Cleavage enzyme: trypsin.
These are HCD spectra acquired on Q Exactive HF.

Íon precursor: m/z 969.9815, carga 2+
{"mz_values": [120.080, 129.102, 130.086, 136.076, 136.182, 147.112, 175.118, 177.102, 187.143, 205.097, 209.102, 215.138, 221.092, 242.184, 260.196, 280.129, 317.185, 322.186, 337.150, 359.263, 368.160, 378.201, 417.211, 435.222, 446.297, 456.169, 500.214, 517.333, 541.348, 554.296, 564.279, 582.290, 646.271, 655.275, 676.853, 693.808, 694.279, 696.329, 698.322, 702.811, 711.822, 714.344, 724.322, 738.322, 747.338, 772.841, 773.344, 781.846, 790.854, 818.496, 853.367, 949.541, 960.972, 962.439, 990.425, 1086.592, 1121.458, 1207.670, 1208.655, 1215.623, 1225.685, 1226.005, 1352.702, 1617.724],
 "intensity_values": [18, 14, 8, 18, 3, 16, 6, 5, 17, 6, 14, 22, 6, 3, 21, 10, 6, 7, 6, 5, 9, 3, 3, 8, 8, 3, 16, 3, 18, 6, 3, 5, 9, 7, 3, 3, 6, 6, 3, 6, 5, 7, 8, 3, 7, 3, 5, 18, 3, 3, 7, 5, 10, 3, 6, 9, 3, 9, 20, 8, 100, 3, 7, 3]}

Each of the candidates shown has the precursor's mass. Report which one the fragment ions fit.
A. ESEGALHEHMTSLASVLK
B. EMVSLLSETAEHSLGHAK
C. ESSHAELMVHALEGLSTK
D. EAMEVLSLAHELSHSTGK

A, ESEGALHEHMTSLASVLK. Count of matched b and y ions: 19 for A, 1 for B, 1 for C and 1 for D.

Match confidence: confident
Assignments:
y2	260.20
b15-18^2	781.85
y1	147.11
y1-18	129.10
precursor-18^2	960.97
y10	1086.59
b12-18^2	646.27
y1-17	130.09
y11	1215.62
y4	446.30
b7	724.32
b14^2	747.34
y12	1352.70
internal-ALH	322.19
b8	853.37
b12^2	655.28
b9	990.43
a7	696.33
b13-18^2	702.81
y3	359.26
b13^2	711.82
y9	949.54
b10	1121.46
y8	818.50
y12^2	676.85
b14-18^2	738.32
y5	517.33
y2-18	242.18
b15^2	790.85
b5-18	456.17